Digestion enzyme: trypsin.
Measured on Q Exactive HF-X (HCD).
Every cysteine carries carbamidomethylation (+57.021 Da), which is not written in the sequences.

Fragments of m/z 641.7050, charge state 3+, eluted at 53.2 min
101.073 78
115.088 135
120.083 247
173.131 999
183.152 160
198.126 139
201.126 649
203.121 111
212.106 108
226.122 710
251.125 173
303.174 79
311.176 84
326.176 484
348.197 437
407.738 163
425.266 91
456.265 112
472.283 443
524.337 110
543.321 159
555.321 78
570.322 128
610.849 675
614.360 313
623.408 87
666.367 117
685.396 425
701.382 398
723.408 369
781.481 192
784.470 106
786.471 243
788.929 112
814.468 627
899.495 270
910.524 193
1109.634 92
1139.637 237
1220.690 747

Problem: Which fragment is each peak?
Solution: [(472.283, "y4"), (543.321, "y5"), (614.360, "y6"), (685.396, "y7"), (784.470, "y8"), (899.495, "y9"), (1109.634, "y11"), (555.321, "y11^2"), (701.382, "b6"), (814.468, "b7"), (407.738, "b7^2"), (456.265, "b8^2"), (1139.637, "b10"), (570.322, "b10^2"), (1220.690, "b11-H2O"), (610.849, "b11-H2O^2"), (786.471, "a7"), (311.176, "internal AAAP"), (326.176, "internal PID")]

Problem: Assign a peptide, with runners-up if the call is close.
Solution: {"RPGYINLPIDVAAAPVEK": "99%"}
Probably mixed in: TVFMPQPNVESAVVHLR/3 at m/z 642.02, with b2 201.126, b3 348.197, y3 425.266, y4 524.337, y5 623.408, y7 781.481, y8 910.524